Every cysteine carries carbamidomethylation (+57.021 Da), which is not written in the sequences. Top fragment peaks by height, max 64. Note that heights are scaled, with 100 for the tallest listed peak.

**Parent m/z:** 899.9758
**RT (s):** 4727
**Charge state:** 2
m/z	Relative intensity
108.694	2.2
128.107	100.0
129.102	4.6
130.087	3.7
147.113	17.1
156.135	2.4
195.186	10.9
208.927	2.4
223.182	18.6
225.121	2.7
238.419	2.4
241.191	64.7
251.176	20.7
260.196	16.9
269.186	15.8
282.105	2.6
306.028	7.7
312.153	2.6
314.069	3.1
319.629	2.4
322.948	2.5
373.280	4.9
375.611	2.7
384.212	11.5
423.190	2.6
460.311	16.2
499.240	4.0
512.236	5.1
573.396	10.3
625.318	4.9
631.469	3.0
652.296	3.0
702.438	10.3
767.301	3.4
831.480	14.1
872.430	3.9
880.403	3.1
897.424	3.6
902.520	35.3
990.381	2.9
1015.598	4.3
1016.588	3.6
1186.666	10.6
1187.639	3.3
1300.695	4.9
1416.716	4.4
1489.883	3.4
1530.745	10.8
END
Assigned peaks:
m/z 147.113: y1
m/z 260.196: y2
m/z 373.280: y3
m/z 460.311: y4
m/z 573.396: y5
m/z 702.438: y6
m/z 831.480: y7
m/z 902.520: y8
m/z 1015.598: y9
m/z 1186.666: y11
m/z 269.186: b2
m/z 384.212: b3
m/z 499.240: b4
m/z 897.424: b8
m/z 129.102: y1-H2O
m/z 130.087: y1-NH3
m/z 251.176: b2-H2O
m/z 652.296: b6-H2O
m/z 880.403: b8-NH3
m/z 128.107: a1
m/z 241.191: a2
Top hit: (ac)-LLDDNGNIAEELSILK (0.70)
Observed mass: 1797.937 Da

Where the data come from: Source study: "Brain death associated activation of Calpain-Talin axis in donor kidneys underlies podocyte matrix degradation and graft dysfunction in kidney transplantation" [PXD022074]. The analysed material came from Homo sapiens. Sample details: run type: fraction series; material: kidney cortex biopsy, pooled; fraction: gel slice 23. The digest was prepared with trypsin. The instrument used was Q Exactive HF.